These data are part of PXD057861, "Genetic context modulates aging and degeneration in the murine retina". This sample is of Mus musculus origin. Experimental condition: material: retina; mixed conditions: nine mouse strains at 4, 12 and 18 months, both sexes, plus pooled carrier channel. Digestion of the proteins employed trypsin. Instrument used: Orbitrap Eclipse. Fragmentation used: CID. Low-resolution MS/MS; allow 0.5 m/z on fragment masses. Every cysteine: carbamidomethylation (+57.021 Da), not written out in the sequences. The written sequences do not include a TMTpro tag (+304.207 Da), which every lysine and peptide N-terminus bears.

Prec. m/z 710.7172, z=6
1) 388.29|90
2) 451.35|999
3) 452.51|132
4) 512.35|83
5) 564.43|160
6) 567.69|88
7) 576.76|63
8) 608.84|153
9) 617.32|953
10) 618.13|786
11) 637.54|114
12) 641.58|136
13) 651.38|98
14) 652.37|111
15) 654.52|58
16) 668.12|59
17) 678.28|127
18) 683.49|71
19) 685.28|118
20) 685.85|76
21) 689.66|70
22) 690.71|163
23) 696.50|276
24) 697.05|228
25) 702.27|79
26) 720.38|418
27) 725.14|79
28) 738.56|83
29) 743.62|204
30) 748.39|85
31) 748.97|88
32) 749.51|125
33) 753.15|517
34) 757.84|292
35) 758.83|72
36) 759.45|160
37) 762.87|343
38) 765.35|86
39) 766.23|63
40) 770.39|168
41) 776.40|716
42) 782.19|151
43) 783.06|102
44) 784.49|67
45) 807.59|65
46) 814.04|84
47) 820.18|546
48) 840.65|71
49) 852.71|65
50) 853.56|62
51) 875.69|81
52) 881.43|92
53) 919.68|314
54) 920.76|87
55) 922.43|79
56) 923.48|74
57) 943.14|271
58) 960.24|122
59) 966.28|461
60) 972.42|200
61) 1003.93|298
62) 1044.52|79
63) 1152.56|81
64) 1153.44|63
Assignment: MIEEDTEEEEDKASVLGQLASLPGLDLSSLK - 90%
Formula: C166[13C]21H311N37[15N]6O65S | Theoretical neutral mass: 4258.2600 Da | Intensity explained: 31% | Protein match: Complexin-3 (Cplx3, Q8R1B5) | Observed mass: 4258.260 Da
Fragment annotation:
* 451.35 = y1
* 617.32 = y9 2+
* 753.15 = y12 2+
* 966.28 = y6
* 564.43 = y2
* 452.51 = y1 M+1
* 678.28 = b3
* 651.38 = y3
* 738.56 = y4
* 1152.56 = b7
* 922.43 = b5
* 807.59 = b4
* 1153.44 = b7 M+1